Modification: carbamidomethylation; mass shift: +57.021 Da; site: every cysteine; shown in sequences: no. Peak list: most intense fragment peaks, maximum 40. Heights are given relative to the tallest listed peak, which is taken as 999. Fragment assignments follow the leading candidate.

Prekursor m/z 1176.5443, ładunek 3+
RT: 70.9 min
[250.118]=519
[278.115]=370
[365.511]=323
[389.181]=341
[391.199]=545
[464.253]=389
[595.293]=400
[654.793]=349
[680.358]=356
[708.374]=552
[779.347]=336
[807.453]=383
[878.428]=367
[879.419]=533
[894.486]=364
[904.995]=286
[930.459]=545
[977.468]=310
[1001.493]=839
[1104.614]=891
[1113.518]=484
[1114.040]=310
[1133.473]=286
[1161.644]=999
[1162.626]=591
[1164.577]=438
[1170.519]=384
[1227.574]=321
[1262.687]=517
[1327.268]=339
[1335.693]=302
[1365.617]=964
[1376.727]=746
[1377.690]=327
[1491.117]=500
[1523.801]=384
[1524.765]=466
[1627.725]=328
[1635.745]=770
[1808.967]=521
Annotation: {"y11": 1161.644, "y10": 1104.614, "y29++": 1635.745, "y13": 1376.727, "y6": 708.374, "y12": 1262.687, "y5": 595.293, "y4": 464.253, "y14": 1523.801, "y7": 807.453, "y8": 894.486, "y13-NH3++": 680.358, "b19++": 1133.473}
Suggested sequence: [+42.0106]-SKPMEEDTNQGKTEEEEFNTGPLSVLMMSVK
Certainty: leaning
Next best: SK[+42.0106]PMEEDTNQGKTEEEEFNTGPLSVLMMSVK, doubtful
Neutral mass: 3526.611 Da

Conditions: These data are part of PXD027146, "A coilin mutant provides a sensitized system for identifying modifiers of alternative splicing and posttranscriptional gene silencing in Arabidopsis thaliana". Sample organism: Arabidopsis thaliana. Conditions of this sample: strain: Col-0; material: seedlings; time: 2 weeks old. The protein sample was treated with trypsin for digestion. MS2 spectra: HCD, acquired on Q Exactive.